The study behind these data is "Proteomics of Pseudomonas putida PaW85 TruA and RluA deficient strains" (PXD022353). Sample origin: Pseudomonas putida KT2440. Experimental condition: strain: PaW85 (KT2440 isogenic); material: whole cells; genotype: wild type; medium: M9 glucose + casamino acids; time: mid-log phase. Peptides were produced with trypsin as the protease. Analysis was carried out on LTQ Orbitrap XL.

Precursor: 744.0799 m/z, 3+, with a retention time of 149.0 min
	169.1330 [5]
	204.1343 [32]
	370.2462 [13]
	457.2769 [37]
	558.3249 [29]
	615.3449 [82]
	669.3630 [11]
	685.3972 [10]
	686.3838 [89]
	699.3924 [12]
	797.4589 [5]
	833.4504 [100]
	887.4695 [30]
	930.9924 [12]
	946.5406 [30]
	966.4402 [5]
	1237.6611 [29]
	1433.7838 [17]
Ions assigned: y9+ at 833.4504, y8+ at 686.3838, y7+ at 615.3449, b5+ at 457.2769, y2+ at 204.1343, y18++ at 887.4695, y10+ at 946.5406, y6+ at 558.3249, y13+ at 1237.6611, y15+ at 1433.7838, b4+ at 370.2462, b14++ at 699.3924, y19++ at 930.9924, b7+ at 669.3630, b8+ at 797.4589
Best hit: AGLKSPDKPVGSFLFAGPTGVGK
Confidence: near certain
Explained intensity: 96% | Bonds covered: 11 of 22 | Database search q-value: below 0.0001 | Residues whose order the peaks leave open: A1-K4, P6-D7, P9-V10, G11-F13, P18-V21, G22-K23